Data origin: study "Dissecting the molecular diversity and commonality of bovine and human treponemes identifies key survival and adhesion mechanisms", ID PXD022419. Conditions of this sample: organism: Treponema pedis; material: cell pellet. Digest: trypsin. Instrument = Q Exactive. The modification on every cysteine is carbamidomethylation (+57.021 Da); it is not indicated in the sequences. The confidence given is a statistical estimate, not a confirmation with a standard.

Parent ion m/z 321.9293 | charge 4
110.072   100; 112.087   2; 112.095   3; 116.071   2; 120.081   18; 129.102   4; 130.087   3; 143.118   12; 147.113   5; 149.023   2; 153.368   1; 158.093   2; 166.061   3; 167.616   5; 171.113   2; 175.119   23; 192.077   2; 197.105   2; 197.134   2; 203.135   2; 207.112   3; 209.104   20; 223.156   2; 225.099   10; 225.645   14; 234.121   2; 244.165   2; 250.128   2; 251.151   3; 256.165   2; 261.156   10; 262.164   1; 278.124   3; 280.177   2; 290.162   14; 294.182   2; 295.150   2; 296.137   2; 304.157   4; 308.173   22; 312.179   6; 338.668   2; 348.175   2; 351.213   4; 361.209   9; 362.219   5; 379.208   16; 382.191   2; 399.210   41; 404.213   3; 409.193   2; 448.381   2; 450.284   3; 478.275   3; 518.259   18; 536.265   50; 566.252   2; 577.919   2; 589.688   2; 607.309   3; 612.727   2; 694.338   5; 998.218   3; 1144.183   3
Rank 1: GLHAVLSAHSHR
P(correct): 0.99
Other candidates: n/a
Modifications: none; Formula: C55H89N21O15; Calculated monoisotopic mass: 1283.6847 Da; Precursor mass error: +2.6 ppm; Share of listed intensity explained: 75%; Backbone bonds with an ion: 10 of 11; Protein: 5'-nucleotidase (TPE_0395, S6A2R0); Residues: 297-308; Residues the ladder does not order: G1-L2
Peak labels: {"H immonium": 110.07, "R-NH3 immonium": 112.09, "a2": 143.12, "y1-NH3": 158.09, "b2": 171.11, "y1": 175.12, "HS-CO internal": 197.11, "HA internal": 209.10, "LH-CO internal": 223.16, "HS internal": 225.10, "LH internal": 251.15, "SAH-H2O internal": 278.12, "a3": 280.18, "b3-H2O": 290.16, "y2-NH3": 295.15, "SAH internal": 296.14, "y5^2": 304.16, "b3": 308.17, "y2": 312.18, "y6-H2O^2": 338.67, "a4": 351.21, "b4": 379.21, "y3": 399.21, "y7^2": 404.21, "a5": 450.28, "b5": 478.28, "y4-H2O": 518.26, "y4": 536.27, "y5": 607.31, "y6": 694.34}